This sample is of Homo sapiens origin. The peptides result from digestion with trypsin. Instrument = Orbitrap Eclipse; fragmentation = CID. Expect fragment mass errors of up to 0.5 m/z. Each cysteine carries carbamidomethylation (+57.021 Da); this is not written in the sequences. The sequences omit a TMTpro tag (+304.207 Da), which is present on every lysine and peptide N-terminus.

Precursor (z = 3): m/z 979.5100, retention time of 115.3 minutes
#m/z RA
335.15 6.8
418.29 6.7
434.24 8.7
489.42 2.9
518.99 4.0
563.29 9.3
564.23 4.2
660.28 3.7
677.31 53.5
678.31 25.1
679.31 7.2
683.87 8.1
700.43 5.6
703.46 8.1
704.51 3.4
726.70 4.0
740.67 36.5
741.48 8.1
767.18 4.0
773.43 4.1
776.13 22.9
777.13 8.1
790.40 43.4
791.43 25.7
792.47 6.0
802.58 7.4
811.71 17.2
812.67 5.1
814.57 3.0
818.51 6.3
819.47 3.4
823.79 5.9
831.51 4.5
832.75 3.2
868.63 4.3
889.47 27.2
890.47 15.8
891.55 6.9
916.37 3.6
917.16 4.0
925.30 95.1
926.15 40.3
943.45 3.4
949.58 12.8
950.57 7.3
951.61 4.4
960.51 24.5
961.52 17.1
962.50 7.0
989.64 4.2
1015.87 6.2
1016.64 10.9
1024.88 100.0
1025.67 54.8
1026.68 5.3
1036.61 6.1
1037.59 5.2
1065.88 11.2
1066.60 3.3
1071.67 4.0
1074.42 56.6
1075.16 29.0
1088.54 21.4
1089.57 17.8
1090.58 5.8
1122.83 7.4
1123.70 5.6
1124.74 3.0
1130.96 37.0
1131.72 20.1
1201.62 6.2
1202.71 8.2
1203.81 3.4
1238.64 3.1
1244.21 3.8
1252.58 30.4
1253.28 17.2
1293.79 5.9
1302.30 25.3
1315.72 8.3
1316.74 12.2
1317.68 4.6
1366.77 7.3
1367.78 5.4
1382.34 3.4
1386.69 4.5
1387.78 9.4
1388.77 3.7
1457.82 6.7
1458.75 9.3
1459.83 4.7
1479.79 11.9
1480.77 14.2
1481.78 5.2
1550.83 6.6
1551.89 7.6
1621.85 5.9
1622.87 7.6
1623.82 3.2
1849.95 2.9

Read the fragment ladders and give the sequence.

In neutral form, the 3+ precursor at m/z 979.5100 has a mass of 2935.508 Da.

We read the y series from the C-terminus, starting from water plus a proton (19.018):
y2 335.15: +316.13 = possibly C(+57.02) + R
y3 434.24: +99.09 = V
y4 563.29: +129.05 = E
y5 677.31: +114.02 = N
y6 790.40: +113.09 = L/I
y7 889.47: +99.07 = V
y8 960.51: +71.04 = A
y9 1088.54: +128.03 = Q
y10 1201.62: +113.08 = L/I
y11 1315.72: +114.10 = N
y12 1386.69: +70.97 = A
y13 1457.82: +71.13 = A
Subtracting the last y ion from MH+: 1478.70 = a gap that this step does not resolve

Starting from a proton (1.007), the b series reads from the N-terminus:
b1 418.29: +417.28 = L/I with the terminal +304.21
b2 489.42: +71.13 = A
b4 703.46: +214.04 = possibly D + V, or L/I + T
b5 818.51: +115.05 = D
b6 949.58: +131.07 = M
b7 1036.61: +87.03 = S
b9 1238.64: +202.03 = possibly A + M, or D + S, or T + T
b10 1366.77: +128.13 = Q
b11 1479.79: +113.02 = L/I
b12 1550.83: +71.04 = A
b13 1621.85: +71.02 = A

Result: LA<214.04>DMS<202.03>QLAANLQAVLNEV<316.13>, incomplete where a mass is shown. Any L could be I.

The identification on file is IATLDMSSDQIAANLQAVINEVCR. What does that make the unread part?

- TL: calculated 214.132, observed 214.04
- SD: calculated 202.059, observed 202.03
- C[+57.0215]R: calculated 316.132, observed 316.13
The whole peptide comes to 2935.507 Da, against 2935.508 measured.

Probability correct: 0.99
Peak assignments: y2 (335.15); b1 (418.29); y3 (434.24); b2 (489.42); y4 (563.29); y4 13C (564.23); y5-NH3 (660.28); y5 (677.31); y5 13C (678.31); b10 2+ (683.87); b4 (703.46); b4 13C (704.51); b11 2+ (740.67); y6-NH3 (773.43); b12 2+ (776.13); y6 (790.40); y6 13C (791.43); b13 2+ (811.71); b5 (818.51); b5 13C (819.47); b14 2+ (868.63); y7 (889.47); y7 13C (890.47); b15 2+ (925.30); y8-NH3 (943.45); b6 (949.58); b6 13C (950.57); y8 (960.51); y8 13C (961.52); b17 2+ (1024.88); b7 (1036.61); b18 2+ (1074.42); y9 (1088.54); y9 13C (1089.57); b19 2+ (1130.96); y10 (1201.62); b9 (1238.64); b21 2+ (1252.58); y11 (1315.72); b10 (1366.77); b10 13C (1367.78); y12 (1386.69); y13 (1457.82); b11 (1479.79); b12 (1550.83); b12 13C (1551.89); b13 (1621.85)